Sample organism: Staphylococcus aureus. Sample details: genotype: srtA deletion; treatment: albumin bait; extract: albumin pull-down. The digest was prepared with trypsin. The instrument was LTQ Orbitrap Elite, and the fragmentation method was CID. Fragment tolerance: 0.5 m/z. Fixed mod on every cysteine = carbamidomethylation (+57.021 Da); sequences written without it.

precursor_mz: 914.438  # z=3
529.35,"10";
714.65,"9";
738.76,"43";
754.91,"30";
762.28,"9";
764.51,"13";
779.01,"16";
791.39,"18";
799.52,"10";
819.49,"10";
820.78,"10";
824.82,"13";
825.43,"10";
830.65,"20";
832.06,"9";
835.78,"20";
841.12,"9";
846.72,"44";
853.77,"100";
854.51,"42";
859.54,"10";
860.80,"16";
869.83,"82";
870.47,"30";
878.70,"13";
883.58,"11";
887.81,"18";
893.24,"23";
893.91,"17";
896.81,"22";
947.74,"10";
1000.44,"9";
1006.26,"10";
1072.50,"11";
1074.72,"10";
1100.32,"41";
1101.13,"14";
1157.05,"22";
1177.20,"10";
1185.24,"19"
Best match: M(+15.99)GPAGLAESHPHNIQITKESPNYSF - 90%
Calculated mass: 2740.2915 Da
Intensity explained: 25%
Species: Staphylococcus aureus
Measured neutral mass: 2740.292 Da
Residues whose order the peaks leave open: M1-G2, P3-A4, A7-E8, S9-H10, P11-Q15, T17-F25
Assigned peaks: 1072.50 y_9, 887.81 y_15(2+), 1000.44 y_17(2+), 1100.32 y_19(2+), 1157.05 y_20(2+), 1185.24 y_21(2+), 846.72 y_23(3+), 779.01 b_15(2+), 835.78 b_16(2+), 825.43 y_7-H2O